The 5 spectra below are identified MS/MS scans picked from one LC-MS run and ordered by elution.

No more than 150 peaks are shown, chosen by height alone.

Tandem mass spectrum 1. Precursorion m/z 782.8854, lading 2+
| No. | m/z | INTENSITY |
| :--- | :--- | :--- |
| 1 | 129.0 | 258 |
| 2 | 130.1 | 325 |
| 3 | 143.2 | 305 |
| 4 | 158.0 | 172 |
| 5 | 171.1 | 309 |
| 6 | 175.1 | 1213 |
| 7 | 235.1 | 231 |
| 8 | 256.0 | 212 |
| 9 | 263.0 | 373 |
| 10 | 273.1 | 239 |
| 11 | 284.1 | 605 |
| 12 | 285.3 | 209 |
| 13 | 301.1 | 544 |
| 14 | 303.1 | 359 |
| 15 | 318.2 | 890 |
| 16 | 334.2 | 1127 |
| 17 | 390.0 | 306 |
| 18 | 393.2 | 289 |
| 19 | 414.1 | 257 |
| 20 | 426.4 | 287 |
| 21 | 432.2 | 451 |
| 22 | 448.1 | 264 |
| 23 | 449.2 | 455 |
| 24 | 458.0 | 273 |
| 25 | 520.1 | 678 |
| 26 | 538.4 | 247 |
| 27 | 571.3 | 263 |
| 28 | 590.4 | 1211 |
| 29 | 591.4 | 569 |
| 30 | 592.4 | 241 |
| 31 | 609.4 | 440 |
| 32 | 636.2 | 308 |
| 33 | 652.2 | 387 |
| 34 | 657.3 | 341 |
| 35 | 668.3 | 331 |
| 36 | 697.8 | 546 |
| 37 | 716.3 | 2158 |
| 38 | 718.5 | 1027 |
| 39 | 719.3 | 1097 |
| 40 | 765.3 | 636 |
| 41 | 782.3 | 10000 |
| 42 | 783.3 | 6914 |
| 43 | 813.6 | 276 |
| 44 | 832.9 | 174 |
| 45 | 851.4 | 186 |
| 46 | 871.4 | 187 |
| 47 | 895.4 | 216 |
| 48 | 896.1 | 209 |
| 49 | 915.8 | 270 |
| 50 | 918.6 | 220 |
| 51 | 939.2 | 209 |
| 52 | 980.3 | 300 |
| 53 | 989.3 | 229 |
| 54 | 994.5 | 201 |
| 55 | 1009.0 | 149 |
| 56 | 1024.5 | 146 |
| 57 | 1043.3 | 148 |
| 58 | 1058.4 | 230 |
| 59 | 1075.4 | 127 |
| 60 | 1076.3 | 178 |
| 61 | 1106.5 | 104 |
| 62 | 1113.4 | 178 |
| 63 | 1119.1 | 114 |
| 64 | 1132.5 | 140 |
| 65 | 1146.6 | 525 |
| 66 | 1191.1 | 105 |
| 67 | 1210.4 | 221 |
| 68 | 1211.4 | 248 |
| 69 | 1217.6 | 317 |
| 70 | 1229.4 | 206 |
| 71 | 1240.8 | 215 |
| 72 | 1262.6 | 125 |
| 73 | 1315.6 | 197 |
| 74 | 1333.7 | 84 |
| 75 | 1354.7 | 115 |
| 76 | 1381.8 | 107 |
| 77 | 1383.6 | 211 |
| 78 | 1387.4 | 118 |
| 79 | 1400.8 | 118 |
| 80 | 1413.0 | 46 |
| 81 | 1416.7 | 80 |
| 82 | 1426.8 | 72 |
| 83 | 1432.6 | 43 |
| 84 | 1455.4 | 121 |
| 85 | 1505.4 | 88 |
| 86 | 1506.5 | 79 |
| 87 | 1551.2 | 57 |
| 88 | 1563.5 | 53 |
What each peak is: 175.1 = y1+, 284.1 = b3+, 697.8 = y13++, 652.2 = y5+, 303.1 = y2+, 171.1 = b2+, 143.2 = a2+, 426.4 = b5+, 448.1 = y8++, 1210.4 = y11+, 256.0 = a3+, 158.0 = y1-NH3+, 1024.5 = y9+, 1262.6 = b13+
Assignment: GILAADESVGSM[Oxidation]DKR
Probability: 90%
Chemical formula: C63H109N19O25S
Precursor neutral mass: 1563.756 Da

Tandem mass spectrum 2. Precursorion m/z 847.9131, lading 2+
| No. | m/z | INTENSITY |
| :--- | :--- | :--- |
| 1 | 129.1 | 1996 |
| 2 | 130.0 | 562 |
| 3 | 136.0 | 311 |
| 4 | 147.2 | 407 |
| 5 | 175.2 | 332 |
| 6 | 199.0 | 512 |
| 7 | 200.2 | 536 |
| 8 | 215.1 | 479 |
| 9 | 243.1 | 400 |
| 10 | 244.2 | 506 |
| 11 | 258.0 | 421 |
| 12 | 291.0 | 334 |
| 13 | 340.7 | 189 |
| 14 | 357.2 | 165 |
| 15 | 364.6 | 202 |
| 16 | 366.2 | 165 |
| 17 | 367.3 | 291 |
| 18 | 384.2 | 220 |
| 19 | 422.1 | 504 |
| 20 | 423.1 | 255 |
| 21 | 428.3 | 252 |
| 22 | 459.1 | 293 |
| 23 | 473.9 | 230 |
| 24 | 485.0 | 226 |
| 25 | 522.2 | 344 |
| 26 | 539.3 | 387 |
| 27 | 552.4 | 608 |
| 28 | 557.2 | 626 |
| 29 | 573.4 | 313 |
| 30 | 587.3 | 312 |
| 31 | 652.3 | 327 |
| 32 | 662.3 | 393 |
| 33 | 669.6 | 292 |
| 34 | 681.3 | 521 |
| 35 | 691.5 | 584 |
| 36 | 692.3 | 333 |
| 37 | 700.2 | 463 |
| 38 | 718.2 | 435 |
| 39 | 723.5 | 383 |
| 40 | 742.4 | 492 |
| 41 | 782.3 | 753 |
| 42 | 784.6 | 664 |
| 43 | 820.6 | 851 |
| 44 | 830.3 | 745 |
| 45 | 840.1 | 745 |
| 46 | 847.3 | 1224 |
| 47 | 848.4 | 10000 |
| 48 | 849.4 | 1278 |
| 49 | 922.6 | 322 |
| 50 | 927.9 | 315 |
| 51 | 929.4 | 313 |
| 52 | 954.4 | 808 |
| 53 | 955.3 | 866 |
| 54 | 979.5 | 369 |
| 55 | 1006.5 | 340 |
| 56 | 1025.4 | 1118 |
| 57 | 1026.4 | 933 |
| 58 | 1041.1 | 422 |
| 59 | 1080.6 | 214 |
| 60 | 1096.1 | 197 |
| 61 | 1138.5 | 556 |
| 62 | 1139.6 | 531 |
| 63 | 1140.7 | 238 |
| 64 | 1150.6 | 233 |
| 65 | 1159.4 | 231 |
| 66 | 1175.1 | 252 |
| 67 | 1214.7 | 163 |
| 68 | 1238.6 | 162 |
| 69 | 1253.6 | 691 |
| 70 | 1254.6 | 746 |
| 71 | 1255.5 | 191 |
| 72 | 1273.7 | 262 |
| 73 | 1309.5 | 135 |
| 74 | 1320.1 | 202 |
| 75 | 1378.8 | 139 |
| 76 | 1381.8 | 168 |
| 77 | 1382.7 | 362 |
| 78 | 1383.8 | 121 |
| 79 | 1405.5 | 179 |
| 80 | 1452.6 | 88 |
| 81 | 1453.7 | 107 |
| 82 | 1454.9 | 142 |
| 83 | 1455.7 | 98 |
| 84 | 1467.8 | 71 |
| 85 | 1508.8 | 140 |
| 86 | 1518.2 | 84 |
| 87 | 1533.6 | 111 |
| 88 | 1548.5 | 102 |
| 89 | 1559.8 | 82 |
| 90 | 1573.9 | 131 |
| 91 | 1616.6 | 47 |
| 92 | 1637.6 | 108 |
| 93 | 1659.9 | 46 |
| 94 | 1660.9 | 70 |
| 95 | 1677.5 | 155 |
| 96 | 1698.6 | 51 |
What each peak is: 129.1 = y1-H2O+, 1025.4 = y10+, 954.4 = y9+, 782.3 = y7+, 1253.6 = y12+, 557.2 = b5+, 691.5 = y13++, 1138.5 = y11+, 681.3 = y6+, 422.1 = y3+, 215.1 = a2+, 147.2 = y1+, 243.1 = b2+, 539.3 = b5-H2O+, 723.5 = b7-H2O+, 1273.7 = b13+, 1381.8 = y13+, 1452.6 = y14+
Assignment: ELAKDIAGDTSGDFQK
Probability: 99%
Chemical formula: C72H115N19O28
Protein match: Annexin (anxa1.S, Q7SZ11)
Precursor neutral mass: 1693.812 Da

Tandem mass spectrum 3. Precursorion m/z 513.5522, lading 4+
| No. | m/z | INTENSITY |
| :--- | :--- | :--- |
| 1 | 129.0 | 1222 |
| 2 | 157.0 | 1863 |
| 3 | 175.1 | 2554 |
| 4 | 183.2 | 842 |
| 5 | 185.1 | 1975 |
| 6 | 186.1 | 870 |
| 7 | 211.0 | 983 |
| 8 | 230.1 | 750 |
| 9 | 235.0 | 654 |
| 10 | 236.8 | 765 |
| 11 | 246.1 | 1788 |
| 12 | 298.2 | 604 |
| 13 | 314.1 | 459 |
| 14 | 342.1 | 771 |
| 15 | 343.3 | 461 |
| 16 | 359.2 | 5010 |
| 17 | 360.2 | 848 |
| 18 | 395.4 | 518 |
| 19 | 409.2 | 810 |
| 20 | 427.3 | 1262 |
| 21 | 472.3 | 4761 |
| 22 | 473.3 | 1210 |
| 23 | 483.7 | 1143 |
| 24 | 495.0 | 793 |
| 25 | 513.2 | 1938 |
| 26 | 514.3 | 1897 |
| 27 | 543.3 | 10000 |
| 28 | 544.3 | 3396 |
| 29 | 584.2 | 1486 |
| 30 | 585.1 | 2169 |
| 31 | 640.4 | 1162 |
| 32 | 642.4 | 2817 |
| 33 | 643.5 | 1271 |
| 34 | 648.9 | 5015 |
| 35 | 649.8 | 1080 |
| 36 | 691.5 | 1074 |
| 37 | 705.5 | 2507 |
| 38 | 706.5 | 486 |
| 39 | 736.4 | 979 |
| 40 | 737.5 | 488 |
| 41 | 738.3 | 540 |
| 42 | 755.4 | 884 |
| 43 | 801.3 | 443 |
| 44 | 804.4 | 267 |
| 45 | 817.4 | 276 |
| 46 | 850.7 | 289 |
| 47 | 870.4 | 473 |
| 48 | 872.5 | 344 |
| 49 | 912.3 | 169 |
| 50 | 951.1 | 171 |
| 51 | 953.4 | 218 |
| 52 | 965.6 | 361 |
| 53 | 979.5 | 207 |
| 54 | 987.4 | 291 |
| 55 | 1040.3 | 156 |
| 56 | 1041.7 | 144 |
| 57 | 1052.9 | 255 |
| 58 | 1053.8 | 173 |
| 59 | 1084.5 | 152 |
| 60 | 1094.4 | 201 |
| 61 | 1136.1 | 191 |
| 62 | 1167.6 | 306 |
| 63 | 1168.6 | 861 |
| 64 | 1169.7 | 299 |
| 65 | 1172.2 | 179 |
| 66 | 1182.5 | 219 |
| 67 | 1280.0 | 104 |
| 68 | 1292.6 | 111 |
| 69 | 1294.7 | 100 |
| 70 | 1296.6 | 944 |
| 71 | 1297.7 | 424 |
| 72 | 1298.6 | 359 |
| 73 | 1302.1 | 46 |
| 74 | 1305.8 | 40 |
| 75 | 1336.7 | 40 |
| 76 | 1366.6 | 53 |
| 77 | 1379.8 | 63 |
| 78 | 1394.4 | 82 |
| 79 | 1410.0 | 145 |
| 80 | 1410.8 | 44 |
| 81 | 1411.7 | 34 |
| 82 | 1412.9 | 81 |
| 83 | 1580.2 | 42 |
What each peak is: 543.3 = y5+, 648.9 = b12++, 359.2 = y3+, 472.3 = y4+, 544.3 = y5+ M+1, 642.4 = y6+, 175.1 = y1+, 705.5 = b13++, 157.0 = y1-H2O+, 246.1 = y2+, 584.2 = b11++, 643.5 = y6+ M+1, 427.3 = b4+, 473.3 = y4+ M+1, 483.7 = b9++, 736.4 = b7+, 1296.6 = b12+, 360.2 = y3+ M+1, 409.2 = b4-H2O+, 236.8 = y4++, 314.1 = b3+, 1297.7 = b12+ M+1, 965.6 = b9+, 1167.6 = b11+, 850.7 = b8+
Assignment: KGKLPIVNDSDELVAIIAR
Probability: 99%
Chemical formula: C91H159N25O28
Precursor neutral mass: 2050.180 Da

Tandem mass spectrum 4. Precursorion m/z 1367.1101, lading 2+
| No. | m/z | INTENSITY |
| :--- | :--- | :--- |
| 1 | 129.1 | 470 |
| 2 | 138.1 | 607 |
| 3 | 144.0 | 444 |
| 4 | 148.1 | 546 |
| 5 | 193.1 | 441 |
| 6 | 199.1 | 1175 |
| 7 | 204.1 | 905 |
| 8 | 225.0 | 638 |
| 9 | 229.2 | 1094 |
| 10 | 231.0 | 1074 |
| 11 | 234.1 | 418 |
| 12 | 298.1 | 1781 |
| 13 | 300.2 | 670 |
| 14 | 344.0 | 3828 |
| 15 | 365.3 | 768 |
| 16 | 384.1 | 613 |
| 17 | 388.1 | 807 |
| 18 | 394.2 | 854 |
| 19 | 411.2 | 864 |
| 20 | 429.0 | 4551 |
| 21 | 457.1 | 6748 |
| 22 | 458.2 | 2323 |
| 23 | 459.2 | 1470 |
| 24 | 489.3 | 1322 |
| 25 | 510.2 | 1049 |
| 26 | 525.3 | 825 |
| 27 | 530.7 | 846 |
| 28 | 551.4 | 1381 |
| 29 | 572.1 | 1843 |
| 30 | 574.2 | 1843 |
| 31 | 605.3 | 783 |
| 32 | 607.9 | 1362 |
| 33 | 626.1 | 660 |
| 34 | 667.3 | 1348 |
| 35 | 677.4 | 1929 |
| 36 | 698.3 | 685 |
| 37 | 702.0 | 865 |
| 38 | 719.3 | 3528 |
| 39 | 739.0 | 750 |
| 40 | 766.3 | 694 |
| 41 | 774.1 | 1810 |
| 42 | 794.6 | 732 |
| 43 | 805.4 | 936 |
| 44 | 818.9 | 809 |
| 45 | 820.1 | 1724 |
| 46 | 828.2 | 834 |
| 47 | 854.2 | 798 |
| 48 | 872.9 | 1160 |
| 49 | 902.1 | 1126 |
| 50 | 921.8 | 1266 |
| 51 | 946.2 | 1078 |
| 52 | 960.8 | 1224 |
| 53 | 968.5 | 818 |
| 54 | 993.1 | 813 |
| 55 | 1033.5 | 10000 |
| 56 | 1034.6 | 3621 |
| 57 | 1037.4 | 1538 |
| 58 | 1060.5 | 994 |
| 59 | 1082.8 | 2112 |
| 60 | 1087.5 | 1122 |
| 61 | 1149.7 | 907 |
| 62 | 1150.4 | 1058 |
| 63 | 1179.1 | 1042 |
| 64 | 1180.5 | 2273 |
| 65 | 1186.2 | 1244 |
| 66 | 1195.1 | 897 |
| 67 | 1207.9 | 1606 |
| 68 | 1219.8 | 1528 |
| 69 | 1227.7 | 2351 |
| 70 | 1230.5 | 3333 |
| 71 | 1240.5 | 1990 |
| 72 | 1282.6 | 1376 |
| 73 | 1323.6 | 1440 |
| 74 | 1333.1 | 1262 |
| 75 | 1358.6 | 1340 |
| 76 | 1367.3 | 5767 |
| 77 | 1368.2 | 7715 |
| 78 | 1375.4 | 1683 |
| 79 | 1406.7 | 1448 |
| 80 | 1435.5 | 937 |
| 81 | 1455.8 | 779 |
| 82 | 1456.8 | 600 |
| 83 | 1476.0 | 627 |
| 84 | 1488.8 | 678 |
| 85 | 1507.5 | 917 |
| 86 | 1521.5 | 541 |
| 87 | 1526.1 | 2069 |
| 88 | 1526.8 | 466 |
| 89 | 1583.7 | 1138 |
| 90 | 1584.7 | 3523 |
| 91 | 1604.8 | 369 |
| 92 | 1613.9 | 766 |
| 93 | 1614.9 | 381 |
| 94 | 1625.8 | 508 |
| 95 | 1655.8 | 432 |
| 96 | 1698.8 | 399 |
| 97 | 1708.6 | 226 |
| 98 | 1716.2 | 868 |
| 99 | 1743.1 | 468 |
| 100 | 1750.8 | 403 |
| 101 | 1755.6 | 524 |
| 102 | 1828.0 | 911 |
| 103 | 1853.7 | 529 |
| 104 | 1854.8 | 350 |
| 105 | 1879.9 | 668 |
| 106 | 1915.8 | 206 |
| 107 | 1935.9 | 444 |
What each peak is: 1033.5 = y9+, 457.1 = b4+, 344.0 = b3+, 1034.6 = y9+ M+1, 719.3 = b6+, 458.2 = b4+ M+1, 1180.5 = y10+, 677.4 = y6+, 572.1 = b5+, 574.2 = y5+, 1583.7 = y15+, 229.2 = b2+, 1150.4 = b11+, 805.4 = y7+, 129.1 = y1-H2O+, 1526.8 = y14+
Assignment: [Acetyl]-ADDIDFTSGDAGASSTFPMQCSALRK
Probability: 99%
Chemical formula: C114H177N31O43S2
Precursor neutral mass: 2732.206 Da

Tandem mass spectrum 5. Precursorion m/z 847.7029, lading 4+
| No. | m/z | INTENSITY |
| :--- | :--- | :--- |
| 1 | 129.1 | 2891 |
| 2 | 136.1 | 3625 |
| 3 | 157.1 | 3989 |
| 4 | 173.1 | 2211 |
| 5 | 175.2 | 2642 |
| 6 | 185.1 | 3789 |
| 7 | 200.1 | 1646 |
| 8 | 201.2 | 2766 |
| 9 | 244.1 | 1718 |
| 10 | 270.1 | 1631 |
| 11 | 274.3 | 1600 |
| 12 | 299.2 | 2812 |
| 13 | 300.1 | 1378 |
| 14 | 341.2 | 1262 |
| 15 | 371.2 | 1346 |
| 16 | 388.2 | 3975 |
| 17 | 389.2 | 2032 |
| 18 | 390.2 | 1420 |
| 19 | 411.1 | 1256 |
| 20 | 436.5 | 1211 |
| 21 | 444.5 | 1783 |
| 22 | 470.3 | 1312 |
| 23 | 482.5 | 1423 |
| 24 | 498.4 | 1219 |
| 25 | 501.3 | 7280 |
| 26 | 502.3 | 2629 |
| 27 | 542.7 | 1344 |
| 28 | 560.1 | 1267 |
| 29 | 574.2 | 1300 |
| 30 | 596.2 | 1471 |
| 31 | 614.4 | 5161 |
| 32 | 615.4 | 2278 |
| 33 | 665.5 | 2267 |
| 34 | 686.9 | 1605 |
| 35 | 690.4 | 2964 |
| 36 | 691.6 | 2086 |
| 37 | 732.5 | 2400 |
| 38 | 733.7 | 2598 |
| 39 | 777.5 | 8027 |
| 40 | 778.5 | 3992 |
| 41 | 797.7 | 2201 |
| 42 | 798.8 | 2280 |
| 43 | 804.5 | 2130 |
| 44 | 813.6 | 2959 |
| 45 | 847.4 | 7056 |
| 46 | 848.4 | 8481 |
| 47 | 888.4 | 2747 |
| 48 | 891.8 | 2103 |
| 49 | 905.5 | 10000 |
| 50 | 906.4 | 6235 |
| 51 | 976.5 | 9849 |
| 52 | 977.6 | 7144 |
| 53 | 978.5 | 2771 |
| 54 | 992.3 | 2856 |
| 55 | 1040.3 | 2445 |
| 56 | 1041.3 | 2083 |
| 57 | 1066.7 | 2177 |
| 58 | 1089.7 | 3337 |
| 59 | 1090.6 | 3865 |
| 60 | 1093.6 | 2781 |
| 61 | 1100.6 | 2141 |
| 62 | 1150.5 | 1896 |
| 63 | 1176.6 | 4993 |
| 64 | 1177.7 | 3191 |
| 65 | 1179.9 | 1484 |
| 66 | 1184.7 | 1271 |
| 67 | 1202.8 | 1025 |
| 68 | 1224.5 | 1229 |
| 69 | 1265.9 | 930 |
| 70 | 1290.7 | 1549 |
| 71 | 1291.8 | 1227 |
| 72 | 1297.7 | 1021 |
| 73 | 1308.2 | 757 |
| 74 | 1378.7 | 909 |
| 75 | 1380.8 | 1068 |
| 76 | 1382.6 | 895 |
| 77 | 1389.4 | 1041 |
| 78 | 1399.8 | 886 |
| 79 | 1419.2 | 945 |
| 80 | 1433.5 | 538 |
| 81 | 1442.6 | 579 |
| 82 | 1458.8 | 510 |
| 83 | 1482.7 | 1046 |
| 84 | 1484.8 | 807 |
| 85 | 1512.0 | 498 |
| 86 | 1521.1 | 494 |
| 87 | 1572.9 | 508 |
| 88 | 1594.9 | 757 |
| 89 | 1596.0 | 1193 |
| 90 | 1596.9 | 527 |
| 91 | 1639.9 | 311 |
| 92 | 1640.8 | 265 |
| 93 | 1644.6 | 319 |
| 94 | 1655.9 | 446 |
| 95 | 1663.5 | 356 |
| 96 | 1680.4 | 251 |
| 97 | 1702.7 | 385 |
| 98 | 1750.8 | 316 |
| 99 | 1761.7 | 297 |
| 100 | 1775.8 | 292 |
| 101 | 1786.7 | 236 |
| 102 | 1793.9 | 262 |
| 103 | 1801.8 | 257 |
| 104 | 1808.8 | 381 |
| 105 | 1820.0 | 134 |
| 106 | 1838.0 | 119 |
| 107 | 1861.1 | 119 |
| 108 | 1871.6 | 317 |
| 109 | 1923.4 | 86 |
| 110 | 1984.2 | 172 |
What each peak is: 905.5 = y7+, 976.5 = y8+, 777.5 = y6+, 501.3 = y4+, 977.6 = y8+ M+1, 906.4 = y7+ M+1, 614.4 = y5+, 1176.6 = y10+, 778.5 = y6+ M+1, 157.1 = a2+, 388.2 = y3+, 185.1 = b2+, 136.1 = immonium Y, 1089.7 = y9+, 1177.7 = y10+ M+1, 299.2 = b3+, 888.4 = y7-NH3+ or y17-H2O++, 175.2 = y1+, 502.3 = y4+ M+1, 615.4 = y5+ M+1, 1150.5 = b23++, 371.2 = y3-NH3+, 341.2 = b7++, 1380.8 = b13+, 1378.7 = b27-H2O++, 1382.6 = y26++, 1594.9 = b15+, 1793.9 = y17+
Assignment: IANPVEGSNDRQVTITGSTASISLAQYLINVR
Probability: 90%
Chemical formula: C145H243N43O50
Precursor neutral mass: 3386.782 Da

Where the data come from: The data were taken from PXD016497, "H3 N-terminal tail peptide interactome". The sample under study is from Xenopus laevis. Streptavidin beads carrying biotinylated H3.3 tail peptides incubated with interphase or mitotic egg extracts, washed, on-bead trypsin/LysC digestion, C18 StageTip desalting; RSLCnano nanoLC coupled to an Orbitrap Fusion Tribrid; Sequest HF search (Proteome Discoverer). Sample details: material: egg extract; extract: biotinylated H3.3 N-terminal tail peptide pull-down, streptavidin beads. Protease used: trypsin. Frag. method: HCD. Fragment tolerance: 0.5 m/z.